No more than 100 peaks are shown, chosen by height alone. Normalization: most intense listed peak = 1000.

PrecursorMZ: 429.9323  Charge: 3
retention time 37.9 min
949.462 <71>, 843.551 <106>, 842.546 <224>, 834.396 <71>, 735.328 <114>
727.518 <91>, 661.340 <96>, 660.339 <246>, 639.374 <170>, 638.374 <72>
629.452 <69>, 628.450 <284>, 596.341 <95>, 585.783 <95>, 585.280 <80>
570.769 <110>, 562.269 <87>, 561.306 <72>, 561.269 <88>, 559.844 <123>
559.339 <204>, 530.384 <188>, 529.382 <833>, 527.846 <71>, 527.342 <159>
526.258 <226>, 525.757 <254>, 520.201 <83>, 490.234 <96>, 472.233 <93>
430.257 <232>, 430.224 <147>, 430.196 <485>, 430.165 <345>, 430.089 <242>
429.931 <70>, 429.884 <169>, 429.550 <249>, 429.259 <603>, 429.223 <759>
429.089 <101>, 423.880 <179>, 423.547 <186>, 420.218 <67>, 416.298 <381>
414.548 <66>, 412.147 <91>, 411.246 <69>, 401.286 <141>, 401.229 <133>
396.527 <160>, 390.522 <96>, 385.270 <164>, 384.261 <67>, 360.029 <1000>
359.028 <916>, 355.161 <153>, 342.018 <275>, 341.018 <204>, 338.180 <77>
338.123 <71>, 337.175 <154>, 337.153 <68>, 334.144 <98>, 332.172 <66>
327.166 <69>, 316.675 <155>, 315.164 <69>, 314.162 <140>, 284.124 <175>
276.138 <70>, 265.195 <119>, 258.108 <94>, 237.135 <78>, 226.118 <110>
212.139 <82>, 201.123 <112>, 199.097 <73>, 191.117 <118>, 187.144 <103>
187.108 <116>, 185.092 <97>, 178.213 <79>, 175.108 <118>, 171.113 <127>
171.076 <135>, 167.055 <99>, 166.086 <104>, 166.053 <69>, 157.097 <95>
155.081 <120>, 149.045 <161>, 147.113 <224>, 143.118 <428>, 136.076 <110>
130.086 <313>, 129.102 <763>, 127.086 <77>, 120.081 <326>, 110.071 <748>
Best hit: AVM(ox)KDVVLIRK
Certainty: very high
Other possibilities: none
Modifications: oxidation on M3; Formula: C57H106N16O15S; Monoisotopic mass: 1286.7744 Da; Precursor error: +0.5 ppm; Matched intensity: 29%; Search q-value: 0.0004; Taxon: Homo sapiens; Residues the ladder does not order: A1-V2, M3-K4, I9-R10
Peak identities:
  129.10 y1-H2O
  130.09 y1-NH3
  143.12 a2
  147.11 y1
  171.11 b2
  265.20 y4++
  416.30 y3
  429.93 prec+++
  490.23 internal VM(ox)KD
  527.34 y9-CH4SO++
  527.85 y9-CH4SO++ 13C
  529.38 y4
  530.38 y4 13C
  559.34 y9++
  559.84 y9++ 13C
  561.27 b5
  596.34 b6-CH4SO
  628.45 y5
  629.45 y5 13C
  660.34 b6
  661.34 b6 13C
  727.52 y6
  842.55 y7
  843.55 y7 13C

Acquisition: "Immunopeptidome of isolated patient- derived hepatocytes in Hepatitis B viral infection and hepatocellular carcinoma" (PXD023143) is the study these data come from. Derived from Homo sapiens. Conditions of this sample: extract: HLA-I bound peptides (immunoprecipitation). Measurement was carried out with no protease digestion. Instrument: Orbitrap Fusion Lumos; fragmentation: HCD.